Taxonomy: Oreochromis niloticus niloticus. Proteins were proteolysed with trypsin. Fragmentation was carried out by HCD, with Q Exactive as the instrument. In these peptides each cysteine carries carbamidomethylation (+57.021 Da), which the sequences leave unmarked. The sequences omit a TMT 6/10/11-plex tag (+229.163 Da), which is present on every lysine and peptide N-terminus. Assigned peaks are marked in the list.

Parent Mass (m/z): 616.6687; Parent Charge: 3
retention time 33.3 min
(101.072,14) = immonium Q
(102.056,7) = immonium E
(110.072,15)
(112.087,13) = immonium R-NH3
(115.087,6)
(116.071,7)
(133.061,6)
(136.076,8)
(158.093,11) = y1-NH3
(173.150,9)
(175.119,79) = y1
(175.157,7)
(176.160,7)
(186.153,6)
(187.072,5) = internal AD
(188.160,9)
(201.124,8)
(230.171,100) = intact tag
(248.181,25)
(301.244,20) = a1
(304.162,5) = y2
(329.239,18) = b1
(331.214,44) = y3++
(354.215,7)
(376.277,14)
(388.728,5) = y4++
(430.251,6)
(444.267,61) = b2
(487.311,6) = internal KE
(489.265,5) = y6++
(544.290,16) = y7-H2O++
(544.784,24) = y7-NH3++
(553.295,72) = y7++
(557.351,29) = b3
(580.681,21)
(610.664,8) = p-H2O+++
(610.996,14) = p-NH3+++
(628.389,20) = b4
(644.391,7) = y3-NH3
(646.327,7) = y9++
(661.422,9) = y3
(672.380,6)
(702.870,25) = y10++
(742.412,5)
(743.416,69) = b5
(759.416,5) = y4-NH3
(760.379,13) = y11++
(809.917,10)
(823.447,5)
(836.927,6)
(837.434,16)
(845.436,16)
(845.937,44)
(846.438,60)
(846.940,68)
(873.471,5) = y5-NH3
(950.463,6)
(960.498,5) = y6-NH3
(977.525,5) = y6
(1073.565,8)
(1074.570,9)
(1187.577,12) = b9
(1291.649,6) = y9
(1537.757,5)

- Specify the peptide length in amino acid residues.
  Length: 12 residues.

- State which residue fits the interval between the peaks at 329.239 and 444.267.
  Subtraction gives 115.028, which matches the residue mass of aspartate (D) (115.027).

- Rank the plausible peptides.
  VDIADQSNDKER - secure, 99%

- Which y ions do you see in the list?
  y1, y2, y3, y4, y6, y7, y9, y10 and y11.